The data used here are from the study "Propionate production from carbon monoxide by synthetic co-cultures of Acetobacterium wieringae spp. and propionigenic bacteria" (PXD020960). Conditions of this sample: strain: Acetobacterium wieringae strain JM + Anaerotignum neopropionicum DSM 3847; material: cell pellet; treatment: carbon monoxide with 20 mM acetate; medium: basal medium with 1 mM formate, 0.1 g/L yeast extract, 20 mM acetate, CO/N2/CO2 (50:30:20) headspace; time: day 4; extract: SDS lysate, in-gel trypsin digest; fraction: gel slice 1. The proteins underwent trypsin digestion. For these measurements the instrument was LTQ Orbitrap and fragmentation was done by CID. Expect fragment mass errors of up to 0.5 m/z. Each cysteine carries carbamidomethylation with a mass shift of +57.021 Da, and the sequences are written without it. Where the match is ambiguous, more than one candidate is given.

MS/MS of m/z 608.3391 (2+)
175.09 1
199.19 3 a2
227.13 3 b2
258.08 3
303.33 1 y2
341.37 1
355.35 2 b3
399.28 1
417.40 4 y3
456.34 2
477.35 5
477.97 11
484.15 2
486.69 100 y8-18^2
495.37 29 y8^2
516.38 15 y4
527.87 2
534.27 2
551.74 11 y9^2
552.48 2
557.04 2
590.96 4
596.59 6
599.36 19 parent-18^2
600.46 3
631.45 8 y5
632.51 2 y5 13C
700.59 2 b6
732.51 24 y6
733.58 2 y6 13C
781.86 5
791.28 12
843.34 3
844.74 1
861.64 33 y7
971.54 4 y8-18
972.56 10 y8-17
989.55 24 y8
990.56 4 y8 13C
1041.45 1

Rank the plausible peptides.
1) LIQETDVNKR, 99%